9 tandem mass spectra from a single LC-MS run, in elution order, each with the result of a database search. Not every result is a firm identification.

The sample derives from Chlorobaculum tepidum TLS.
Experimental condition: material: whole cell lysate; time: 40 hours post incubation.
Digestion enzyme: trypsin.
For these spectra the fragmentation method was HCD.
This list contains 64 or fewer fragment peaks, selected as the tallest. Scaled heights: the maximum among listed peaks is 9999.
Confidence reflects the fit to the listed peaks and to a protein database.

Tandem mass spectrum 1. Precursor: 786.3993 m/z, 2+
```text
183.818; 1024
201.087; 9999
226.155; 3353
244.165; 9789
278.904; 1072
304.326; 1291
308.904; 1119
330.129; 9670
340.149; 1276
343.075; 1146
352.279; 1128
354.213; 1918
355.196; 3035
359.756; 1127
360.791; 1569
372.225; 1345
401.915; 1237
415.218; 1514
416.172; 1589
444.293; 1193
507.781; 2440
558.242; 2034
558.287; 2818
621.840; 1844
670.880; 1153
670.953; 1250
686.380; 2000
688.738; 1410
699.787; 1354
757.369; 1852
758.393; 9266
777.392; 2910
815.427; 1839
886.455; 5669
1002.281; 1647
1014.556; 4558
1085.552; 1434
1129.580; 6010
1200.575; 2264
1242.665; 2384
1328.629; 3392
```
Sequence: EAELEIDDPKERK
P(correct): 0.90
Ion assignments:
* 201.087 = b2
* 330.129 = b3
* 1129.580 = y9
* 355.196 = int PKE
* 777.392 = precursor-H2O 2+
* 1242.665 = y10
* 621.840 = y10 2+

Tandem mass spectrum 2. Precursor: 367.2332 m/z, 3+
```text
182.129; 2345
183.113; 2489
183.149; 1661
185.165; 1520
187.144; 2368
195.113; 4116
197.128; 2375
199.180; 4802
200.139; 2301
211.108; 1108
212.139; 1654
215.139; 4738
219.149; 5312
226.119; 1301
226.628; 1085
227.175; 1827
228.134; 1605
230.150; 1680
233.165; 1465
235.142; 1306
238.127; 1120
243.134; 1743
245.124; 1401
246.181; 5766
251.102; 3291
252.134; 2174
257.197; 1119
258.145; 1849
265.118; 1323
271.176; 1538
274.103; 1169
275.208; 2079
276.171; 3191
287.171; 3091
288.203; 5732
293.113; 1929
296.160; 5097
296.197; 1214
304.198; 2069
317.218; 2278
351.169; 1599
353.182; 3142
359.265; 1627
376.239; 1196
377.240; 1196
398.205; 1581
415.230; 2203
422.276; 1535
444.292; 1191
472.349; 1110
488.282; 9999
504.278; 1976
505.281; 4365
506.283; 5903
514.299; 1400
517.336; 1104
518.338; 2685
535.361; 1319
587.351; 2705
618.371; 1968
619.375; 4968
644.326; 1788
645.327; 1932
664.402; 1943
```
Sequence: KTGQVNLIVK
P(correct): 0.90
Ion assignments:
* 246.181 = y2
* 287.171 = b3
* 415.230 = b4
* 230.150 = b2
* 212.139 = b2-H2O
* 359.265 = y3
* 398.205 = b4-NH3
* 514.299 = b5
* 472.349 = y4
Apparently also in the isolation window: TGDYELFKK, 3+, precursor 367.53. Ions: b3 274.103, y2 275.208, y3 422.276, y4 535.361, y5 664.402

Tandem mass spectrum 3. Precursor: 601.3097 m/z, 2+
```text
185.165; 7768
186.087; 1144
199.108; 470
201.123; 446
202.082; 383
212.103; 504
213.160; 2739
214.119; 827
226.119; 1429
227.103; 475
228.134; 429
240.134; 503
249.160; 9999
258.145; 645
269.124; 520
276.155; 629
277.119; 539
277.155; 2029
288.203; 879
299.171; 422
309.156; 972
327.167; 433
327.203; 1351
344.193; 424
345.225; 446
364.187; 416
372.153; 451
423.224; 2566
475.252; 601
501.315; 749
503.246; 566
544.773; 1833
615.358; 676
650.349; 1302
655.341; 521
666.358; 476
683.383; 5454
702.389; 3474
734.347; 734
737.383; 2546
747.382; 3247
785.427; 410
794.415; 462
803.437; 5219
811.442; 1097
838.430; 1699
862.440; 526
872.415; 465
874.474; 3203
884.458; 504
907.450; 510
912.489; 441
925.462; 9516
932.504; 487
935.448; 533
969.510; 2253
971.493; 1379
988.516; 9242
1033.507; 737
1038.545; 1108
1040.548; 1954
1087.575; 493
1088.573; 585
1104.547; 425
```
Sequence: YLSTSGGIFEK
P(correct): 0.99
Ion assignments:
* 249.160 = a2
* 925.462 = y9
* 423.224 = y3
* 737.383 = y7
* 277.155 = b2
* 838.430 = y8
* 650.349 = y6
* 1038.545 = y10
* 258.145 = y2-H2O
* 276.155 = y2
* 907.450 = y9-H2O
* 228.134 = int GGI
* 364.187 = b3
* 202.082 = int SGG

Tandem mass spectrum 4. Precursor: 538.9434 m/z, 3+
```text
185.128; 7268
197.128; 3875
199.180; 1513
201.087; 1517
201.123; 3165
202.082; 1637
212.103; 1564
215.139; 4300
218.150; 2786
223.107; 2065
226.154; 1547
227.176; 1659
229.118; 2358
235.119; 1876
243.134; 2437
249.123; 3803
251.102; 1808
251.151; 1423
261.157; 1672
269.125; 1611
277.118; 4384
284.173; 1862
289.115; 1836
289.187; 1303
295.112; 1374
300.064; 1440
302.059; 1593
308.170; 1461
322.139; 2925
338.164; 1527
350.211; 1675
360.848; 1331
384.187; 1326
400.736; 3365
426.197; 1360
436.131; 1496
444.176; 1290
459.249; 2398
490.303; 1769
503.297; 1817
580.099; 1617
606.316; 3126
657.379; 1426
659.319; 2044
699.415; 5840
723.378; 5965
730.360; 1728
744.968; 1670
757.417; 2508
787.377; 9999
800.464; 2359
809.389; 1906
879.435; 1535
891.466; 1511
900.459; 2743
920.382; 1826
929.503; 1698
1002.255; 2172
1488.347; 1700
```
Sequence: ALELSNSIGADLM(+15.99)HK
P(correct): 0.90
Ion assignments:
* 787.377 = y7
* 185.128 = b2
* 723.378 = y7-CH4SO
* 900.459 = y8
* 659.319 = y5
* 284.173 = y2
* 730.360 = y6

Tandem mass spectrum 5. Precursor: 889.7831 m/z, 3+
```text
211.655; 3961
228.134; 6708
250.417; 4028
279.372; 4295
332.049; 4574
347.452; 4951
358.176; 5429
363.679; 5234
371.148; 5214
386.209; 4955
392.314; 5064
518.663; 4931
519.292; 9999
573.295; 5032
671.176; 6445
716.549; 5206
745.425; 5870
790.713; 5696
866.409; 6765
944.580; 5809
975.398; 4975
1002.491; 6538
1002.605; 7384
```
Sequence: KEQVLFSSEPNSTQIIAEM(+15.99)PGFAK
P(correct): 0.60
Close rivals: anything else (confidence 0.40)
Ion assignments:
* 519.292 = y5
* 866.409 = y8
* 745.425 = b6
* 573.295 = b10 2+
* 386.209 = b3

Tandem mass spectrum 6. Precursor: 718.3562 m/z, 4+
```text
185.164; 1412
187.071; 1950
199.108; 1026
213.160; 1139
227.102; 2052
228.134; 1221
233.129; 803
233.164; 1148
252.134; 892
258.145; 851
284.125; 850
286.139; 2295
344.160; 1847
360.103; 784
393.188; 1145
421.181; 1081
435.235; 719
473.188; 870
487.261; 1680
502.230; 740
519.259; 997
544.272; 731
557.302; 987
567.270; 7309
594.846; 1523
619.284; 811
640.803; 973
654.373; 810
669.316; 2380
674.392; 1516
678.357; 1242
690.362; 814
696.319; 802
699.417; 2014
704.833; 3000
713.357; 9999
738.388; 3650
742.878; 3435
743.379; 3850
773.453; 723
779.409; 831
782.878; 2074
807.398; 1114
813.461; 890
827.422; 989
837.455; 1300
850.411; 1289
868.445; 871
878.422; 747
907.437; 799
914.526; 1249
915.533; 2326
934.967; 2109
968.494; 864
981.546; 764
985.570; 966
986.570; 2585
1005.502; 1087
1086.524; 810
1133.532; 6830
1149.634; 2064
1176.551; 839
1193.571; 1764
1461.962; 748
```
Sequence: FIKENFPEMGIGVAGFPEGHPETPNR
P(correct): 0.90
Ion assignments:
* 713.357 = y6
* 567.270 = y10 2+
* 1133.532 = y10
* 704.833 = y13 2+
* 669.316 = y12 2+
* 782.878 = y15 2+
* 1193.571 = b10
* 487.261 = y4
* 850.411 = y7
* 228.134 = int GIG
* 233.164 = a2
* 1005.502 = b8
* 421.181 = int PEGH
* 519.259 = int KENF
* 640.803 = y11 2+
* 284.125 = int PEG
* 779.409 = b6
* 907.437 = y8

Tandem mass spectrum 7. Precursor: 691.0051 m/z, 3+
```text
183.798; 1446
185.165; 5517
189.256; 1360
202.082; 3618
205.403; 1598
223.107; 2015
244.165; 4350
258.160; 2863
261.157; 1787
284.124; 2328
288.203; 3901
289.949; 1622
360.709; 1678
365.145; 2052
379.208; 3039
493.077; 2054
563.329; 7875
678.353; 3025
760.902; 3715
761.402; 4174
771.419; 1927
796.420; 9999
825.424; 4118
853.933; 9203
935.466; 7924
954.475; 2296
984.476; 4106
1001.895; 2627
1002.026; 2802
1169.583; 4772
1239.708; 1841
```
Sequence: NSYDAGRPSGQIFDALGFR
P(correct): 0.90
Ion assignments:
* 796.420 = y15 2+
* 853.933 = y16 2+
* 935.466 = y17 2+
* 563.329 = y5
* 761.402 = y14 2+ M+1
* 825.424 = y7
* 760.902 = y14 2+
* 202.082 = b2
* 379.208 = y3
* 678.353 = y6
* 365.145 = b3
* 261.157 = int IF

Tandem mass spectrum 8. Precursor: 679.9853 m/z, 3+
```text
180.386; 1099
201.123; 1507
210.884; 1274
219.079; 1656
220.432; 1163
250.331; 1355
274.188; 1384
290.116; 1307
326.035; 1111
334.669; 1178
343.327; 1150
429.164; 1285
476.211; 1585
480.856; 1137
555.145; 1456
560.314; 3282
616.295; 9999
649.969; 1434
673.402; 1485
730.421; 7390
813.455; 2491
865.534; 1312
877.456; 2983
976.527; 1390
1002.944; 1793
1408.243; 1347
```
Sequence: AM(+15.99)AFLADDFYM(+15.99)GLSQAVR
P(correct): 0.90
Ion assignments:
* 730.421 = y7
* 560.314 = y5
* 877.456 = y8
* 813.455 = y8-CH4SO
* 219.079 = b2
* 673.402 = y6
* 976.527 = y9-CH4SO
* 274.188 = y2
* 290.116 = b3

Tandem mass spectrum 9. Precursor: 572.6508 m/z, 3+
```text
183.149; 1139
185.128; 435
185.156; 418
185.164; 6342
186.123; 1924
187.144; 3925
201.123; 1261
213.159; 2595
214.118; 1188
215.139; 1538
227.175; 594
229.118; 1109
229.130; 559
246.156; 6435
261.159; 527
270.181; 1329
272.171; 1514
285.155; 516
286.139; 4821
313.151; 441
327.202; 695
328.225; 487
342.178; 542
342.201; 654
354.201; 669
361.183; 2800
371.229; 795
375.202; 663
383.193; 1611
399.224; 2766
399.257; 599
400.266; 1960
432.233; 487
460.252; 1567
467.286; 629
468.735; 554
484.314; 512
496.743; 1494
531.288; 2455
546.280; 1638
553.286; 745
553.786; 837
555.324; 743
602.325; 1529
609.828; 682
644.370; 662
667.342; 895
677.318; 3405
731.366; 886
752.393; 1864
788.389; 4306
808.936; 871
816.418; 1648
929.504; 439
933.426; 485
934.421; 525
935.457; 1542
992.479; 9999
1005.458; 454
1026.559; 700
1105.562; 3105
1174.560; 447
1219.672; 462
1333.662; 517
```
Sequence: VLGLDLLGFGESDKPR
P(correct): 0.99
Ion assignments:
* 992.479 = y9
* 185.164 = a2
* 286.139 = int GLD
* 788.389 = y7
* 1105.562 = y10
* 399.224 = int LGLD
* 213.159 = b2
* 400.266 = y3
* 752.393 = y14 2+
* 935.457 = y8
* 602.325 = y5
* 272.171 = y2
* 496.743 = y9 2+
* 270.181 = b3
* 201.123 = int LD-CO
* 229.118 = int LD
* 667.342 = y12 2+
* 731.366 = y6
* 808.936 = y15 2+
* 553.786 = y10 2+ M+1
* 553.286 = y10 2+
* 609.828 = y11 2+
* 375.202 = int LGFG
* 342.201 = int LDL
* 227.175 = int LL
* 1333.662 = y12